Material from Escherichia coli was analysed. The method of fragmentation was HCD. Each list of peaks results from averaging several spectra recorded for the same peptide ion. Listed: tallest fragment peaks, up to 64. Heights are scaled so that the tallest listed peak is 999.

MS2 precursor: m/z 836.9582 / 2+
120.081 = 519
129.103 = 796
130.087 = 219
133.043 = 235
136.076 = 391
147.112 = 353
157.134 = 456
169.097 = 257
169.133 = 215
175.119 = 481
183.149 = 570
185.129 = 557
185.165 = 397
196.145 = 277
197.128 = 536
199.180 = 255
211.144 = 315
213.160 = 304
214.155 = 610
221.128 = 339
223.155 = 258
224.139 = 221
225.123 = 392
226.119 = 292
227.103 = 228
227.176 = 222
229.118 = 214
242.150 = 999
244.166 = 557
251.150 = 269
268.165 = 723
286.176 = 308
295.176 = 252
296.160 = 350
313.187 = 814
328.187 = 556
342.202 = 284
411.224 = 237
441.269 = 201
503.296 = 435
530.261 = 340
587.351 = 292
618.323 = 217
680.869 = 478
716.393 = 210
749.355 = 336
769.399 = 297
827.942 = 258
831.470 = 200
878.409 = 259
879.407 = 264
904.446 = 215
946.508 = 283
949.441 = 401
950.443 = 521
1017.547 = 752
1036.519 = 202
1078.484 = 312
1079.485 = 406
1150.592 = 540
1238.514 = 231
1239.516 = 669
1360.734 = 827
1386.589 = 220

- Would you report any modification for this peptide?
  No modification to report.

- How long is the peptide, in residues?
  Residues: 15.

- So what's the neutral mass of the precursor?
  From (m/z − 1.00728) × 2 we get 1671.902 Da.

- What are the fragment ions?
  147.112 -> y1+ +K; 244.166 -> y2+ +P; 587.351 -> y5+ +SQK; 831.470 -> y7+ +LM; 946.508 -> y8+ +D; 1150.592 -> y10+ +GF; 1360.734 -> y12+ +PL; 680.869 -> y12++; 716.393 -> y13++ +A; 242.150 -> b2+ +QL; 313.187 -> b3+ +A; 129.103 -> y1-H2O+; 130.087 -> y1-NH3+; 224.139 -> b2-H2O+; 225.123 -> b2-NH3+; 295.176 -> b3-H2O+; 296.160 -> b3-NH3+; 214.155 -> a2+; 827.942 -> parent-H2O++; 268.165 -> internal PLG; 530.261 -> internal PLGFD; 120.081 -> Imm-F

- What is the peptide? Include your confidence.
  QLAPLGFDLMSQKPK, near certain

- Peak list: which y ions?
  y1, y2, y5, y7, y8, y10, y12 and y13.